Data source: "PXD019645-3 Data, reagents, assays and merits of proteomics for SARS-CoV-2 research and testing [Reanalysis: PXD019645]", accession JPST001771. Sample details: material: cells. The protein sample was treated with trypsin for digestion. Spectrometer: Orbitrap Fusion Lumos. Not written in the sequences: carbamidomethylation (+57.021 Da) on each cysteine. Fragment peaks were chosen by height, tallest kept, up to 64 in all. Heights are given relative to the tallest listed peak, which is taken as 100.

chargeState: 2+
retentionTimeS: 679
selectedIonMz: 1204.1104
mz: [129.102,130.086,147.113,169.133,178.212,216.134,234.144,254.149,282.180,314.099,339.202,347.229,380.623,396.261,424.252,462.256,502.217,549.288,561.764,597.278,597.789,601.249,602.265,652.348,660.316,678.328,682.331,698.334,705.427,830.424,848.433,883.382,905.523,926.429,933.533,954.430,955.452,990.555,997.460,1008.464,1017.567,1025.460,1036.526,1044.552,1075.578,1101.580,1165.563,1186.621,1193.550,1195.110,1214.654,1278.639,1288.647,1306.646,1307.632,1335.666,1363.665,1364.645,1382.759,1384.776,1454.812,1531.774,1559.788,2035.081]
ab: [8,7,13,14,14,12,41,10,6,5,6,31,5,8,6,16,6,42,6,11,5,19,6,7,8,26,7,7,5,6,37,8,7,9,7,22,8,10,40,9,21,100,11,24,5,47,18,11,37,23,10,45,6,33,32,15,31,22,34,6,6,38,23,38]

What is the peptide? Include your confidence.
EEDARPNAAAPALGPVGLESDLSK
Probability correct: 0.99

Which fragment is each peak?
  1025.460 b10
  1101.580 y11
  1278.639 a13
  549.288 y5
  234.144 y2
  1531.774 a16
  848.433 y8
  1193.550 b12
  1382.759 y14
  1306.646 b13
  1363.665 b14
  347.229 y3
  678.328 y6
  1044.552 y10
  1559.788 b16
  1195.110 p-H2O++
  954.430 b9
  1017.567 y21++
  601.249 b5
  1165.563 a12
  462.256 y4
  1335.666 a14
  147.113 y1
  216.134 y2-H2O
  597.278 b12++
  1214.654 y12
  254.149 GPV internal
  926.429 a9
  660.316 y6-H2O
  883.382 b8
  129.102 y1-H2O
  130.086 y1-NH3
  682.331 b14++
  282.180 PAL internal
  339.202 PALG internal
  830.424 y8-H2O

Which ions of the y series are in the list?
y1, y2, y3, y4, y5, y6, y8, y10, y11, y12, y14 and y21.